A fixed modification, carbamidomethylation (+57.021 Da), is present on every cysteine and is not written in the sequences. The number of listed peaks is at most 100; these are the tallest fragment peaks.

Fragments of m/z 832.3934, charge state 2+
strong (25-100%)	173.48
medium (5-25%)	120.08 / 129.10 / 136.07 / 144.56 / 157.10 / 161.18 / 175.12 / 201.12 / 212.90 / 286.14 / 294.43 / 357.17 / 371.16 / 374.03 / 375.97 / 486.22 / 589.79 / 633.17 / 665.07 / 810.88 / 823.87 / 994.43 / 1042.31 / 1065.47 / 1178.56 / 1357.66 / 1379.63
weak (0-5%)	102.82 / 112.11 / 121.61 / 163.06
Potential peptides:
1) [Carbamyl]-LEAEIANMKDEMAR (high)
Mods: carbamylation on the N-terminus; Calculated monoisotopic mass: 1662.7705 Da; Precursor mass error: +1.0 ppm; Matched intensity: 32%; Precursor neutral mass: 1662.772 Da
Marked peaks:
| m/z | ion |
|---|---|
| 175.12 | y1+ |
| 994.43 | y8+ |
| 1065.47 | y9+ |
| 1178.56 | y10+ |
| 589.79 | y10++ |
| 157.10 | b1+ |
| 286.14 | b2+ |
| 357.17 | b3+ |
| 486.22 | b4+ |
| 129.10 | a1+ |
| 823.87 | precursor-NH3++ |

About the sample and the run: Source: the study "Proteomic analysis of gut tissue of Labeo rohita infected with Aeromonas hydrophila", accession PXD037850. The biological material was derived from Labeo rohita. Sample details: material: intestine tissue; treatment: vehicle (PBS injection); time: 48 hours post infection. The protease used was trypsin. MS instrument: Orbitrap Fusion | fragmentation: HCD.